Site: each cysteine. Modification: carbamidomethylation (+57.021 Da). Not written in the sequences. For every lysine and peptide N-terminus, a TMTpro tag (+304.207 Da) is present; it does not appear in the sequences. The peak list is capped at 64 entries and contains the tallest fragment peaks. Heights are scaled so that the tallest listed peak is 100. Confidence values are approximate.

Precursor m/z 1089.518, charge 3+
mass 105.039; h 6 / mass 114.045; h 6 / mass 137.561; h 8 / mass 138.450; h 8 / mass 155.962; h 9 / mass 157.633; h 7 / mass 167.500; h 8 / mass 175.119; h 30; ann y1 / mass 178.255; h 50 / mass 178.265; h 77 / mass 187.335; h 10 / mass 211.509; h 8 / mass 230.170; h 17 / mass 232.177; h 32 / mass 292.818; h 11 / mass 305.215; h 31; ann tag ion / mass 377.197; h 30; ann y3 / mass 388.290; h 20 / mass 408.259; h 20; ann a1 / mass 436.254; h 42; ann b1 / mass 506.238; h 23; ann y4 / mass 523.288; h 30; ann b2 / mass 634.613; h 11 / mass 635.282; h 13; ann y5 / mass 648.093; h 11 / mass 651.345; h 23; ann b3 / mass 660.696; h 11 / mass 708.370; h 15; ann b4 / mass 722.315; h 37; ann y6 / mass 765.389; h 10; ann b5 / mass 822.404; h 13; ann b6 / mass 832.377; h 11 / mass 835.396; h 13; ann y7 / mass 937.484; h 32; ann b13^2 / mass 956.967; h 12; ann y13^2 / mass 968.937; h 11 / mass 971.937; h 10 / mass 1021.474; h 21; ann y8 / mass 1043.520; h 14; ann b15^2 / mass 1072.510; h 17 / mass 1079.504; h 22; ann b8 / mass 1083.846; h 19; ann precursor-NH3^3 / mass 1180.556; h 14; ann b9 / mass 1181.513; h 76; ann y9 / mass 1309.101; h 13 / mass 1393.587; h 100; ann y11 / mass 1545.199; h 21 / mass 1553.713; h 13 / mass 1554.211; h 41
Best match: MSQGGGQETSSSKPDCWLSEEAMR
Estimated probability: 99%
Alternative assignments: none in contention
Mods: only the fixed ones
Molecular formula: C122[13C]14H218N34[15N]4O48S3
Protein's organism: Mus musculus
Observed mass: 3265.532 Da
Residues the ladder does not order: Q7-E8, S12-K13, P14-D15, A22-M23

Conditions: The sample is from Mus musculus. Sample conditions: material: heart. Protein cleavage by trypsin. Acquisition details: instrument Orbitrap Fusion Lumos, fragmentation HCD.